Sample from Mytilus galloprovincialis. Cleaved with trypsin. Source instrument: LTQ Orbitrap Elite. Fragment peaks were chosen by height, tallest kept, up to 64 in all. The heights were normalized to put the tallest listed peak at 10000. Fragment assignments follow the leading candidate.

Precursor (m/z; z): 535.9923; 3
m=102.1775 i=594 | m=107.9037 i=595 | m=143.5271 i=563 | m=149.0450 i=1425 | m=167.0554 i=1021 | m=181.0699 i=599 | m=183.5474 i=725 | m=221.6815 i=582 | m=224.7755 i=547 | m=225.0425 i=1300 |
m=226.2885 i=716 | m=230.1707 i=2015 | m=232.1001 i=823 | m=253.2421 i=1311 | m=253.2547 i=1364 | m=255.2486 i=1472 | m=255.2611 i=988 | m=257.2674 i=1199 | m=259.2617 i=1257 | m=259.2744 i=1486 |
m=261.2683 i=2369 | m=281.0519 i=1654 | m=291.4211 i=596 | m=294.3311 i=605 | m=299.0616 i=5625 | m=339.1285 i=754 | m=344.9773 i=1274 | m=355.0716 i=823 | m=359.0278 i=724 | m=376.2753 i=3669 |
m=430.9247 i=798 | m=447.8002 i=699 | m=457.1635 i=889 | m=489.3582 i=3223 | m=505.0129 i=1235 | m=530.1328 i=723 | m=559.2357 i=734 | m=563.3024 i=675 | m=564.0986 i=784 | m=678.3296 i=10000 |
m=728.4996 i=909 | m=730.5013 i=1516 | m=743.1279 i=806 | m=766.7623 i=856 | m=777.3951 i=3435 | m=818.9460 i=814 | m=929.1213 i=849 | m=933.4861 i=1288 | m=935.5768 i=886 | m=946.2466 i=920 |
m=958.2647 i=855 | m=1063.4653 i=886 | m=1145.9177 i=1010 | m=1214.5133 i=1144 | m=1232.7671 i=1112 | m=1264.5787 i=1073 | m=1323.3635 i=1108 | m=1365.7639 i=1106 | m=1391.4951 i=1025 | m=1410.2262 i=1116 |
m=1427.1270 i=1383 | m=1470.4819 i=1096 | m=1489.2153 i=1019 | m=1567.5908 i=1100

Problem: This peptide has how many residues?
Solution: Residues: 11.

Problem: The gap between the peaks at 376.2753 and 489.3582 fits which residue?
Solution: Observed 113.0829, residue mass 113.0841, matched to leucine or isoleucine (L/I).

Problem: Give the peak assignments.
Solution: y1 +K(+229.16) (376.28), y2 +L (489.36), y5 +GAL (730.50), b3 +(+229.16)-FAD (563.30), b4 +D (678.33), b5 +V (777.40), b7 +VG (933.49), cleaved tag (230.17)

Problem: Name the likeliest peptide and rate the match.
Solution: (+229.16)-FADDVVGALLK(+229.16)
Chance of being right: 99%
Alternatives: n/a